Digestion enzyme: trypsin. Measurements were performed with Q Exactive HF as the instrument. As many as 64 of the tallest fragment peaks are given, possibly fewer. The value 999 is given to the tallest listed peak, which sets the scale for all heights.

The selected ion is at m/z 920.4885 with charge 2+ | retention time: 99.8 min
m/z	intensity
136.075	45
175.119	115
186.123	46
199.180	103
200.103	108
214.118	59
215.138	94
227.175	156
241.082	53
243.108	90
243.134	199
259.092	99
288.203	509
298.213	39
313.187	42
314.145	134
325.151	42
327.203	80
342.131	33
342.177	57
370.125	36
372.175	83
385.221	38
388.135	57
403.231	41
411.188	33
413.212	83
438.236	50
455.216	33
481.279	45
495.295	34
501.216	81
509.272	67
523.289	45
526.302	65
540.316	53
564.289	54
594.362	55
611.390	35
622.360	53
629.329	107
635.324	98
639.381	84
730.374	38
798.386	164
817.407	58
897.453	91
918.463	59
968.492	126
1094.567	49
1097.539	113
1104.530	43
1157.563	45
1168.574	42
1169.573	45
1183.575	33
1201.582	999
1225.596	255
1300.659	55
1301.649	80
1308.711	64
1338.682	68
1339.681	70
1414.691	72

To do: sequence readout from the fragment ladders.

The neutral mass calculated from the precursor m/z 920.4885 and charge 2+ is 1838.962 Da.

y-ion series, C-terminus onward, starting at 19.018 (water plus a proton):
y1 175.119: +156.101 = R
y2 288.203: +113.084 = L/I
y3 403.231: +115.028 = D
y5 629.329: +226.098 = tentatively E + P, order unknown
y6 730.374: +101.045 = T
y7 817.407: +87.033 = S
y8 918.463: +101.056 = T
y9 1104.530: +186.067 = W
y10 1201.582: +97.052 = P
y11 1300.659: +99.077 = V
y12 1414.691: +114.032 = N
Gap between the last y ion and the whole peptide (MH+): 425.28 = an unresolved gap

b series (read from the N-terminus; start 1.007, a proton):
b2 227.175: +226.168 = a gap consistent with L/I + L/I
b3 298.213: +71.038 = A
b5 540.316: +242.103 = tentatively N + Q, order unknown
b6 639.381: +99.065 = V
b(n) 1308.711: +669.330 = an unresolved gap

Across the two ladders, b 298.213 to the complement of y 1414.691: 128.07 = Q
Across the two ladders, b 1308.711 to the complement of y 629.329: 97.06 = P
Across the two ladders, b 1308.711 to the complement of y 403.231: 129.04 = E

These steps get as far as [226.168 Da]AQNVPWTSTPEDLR, leaving the gaps open. L stands for leucine or isoleucine, which have the same mass.

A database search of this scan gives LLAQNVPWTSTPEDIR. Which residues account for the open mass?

226.168 = LL (calculated 226.168)
The whole peptide comes to 1838.953 Da, against 1838.962 measured.

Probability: 90%
Interpreted peaks: 175.119 y_1, 186.123 int(NV-CO), 199.180 a_2, 200.103 int(AQ), 214.118 int(NV), 227.175 b_2, 243.108 int(QN), 288.203 y_2, 298.213 b_3, 313.187 int(LAQ), 314.145 int(AQN), 342.131 int(PED), 342.177 int(QNV), 385.221 y_3-H2O, 403.231 y_3, 413.212 int(AQNV), 455.216 int(PEDI), 523.289 b_5-NH3, 540.316 b_5, 611.390 a_6, 622.360 b_6-NH3, 629.329 y_5, 639.381 b_6, 730.374 y_6, 798.386 y_14-H2O 2+, 817.407 y_7, 918.463 y_8, 1104.530 y_9, 1183.575 y_10-H2O, 1201.582 y_10, 1300.659 y_11, 1308.711 b_12, 1414.691 y_12
Apparently also in the isolation window: IEEELGAEAVYAGANFR (2+), giving 243.134 b_2, 372.175 b_3, 501.216 b_4, 564.289 y_5, 635.324 y_6, 897.453 y_8, 968.492 y_9, 1097.539 y_10, 1168.574 y_11, 1225.596 y_12, 1338.682 y_13